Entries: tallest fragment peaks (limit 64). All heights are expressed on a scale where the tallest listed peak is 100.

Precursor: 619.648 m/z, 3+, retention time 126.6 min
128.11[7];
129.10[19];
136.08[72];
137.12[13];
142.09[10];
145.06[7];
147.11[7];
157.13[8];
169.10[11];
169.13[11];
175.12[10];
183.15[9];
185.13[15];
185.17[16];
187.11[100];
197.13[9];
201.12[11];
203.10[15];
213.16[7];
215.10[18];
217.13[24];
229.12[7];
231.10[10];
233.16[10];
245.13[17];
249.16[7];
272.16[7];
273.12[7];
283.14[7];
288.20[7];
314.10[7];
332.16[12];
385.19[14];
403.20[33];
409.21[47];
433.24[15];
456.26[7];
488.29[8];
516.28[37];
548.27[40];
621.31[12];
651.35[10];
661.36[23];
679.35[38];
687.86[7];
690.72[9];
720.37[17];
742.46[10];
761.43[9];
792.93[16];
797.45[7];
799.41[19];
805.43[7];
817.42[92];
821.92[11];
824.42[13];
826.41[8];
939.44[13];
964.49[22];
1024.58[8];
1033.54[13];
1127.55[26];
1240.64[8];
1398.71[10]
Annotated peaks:
147.11	y1
456.26	y4
720.37	y6
817.42	y7
409.21	y7++
964.49	y8
1127.55	y9
1240.64	y10
1398.71	y12
821.92	y14++
215.10	b2
129.10	y1-H2O
799.41	y7-H2O
187.11	a2
157.13	AI-CO internal
169.13	VP-CO internal
185.13	AI internal
197.13	VP internal
217.13	PF-CO internal
245.13	PF internal
272.16	SAI internal
332.16	PFS internal
403.20	PFSA internal
516.28	PFSAI internal
679.35	PFSAIY internal
136.08	immonium Y
Matches:
1. DVPFSAIYFPTYAHTK (confidence 99%)
Molecular formula: C90H125N19O24 | Monoisotopic mass: 1855.9145 Da | Cleavages seen: 9 of 15 | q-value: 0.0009 | Measured neutral mass: 1855.922 Da

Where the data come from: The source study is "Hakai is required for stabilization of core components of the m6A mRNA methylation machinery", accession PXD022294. Taxon: Drosophila melanogaster. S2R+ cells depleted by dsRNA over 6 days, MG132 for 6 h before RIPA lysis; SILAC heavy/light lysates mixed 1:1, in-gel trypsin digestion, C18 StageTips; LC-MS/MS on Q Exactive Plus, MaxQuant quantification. Recorded for this sample: strain: S2R+; material: cells; silac mix: Hakai knockdown (heavy) vs lacZ control knockdown (light), forward. Proteolysis was carried out with trypsin. Mass spectrometer: Q Exactive Plus. Fragmentation method: HCD.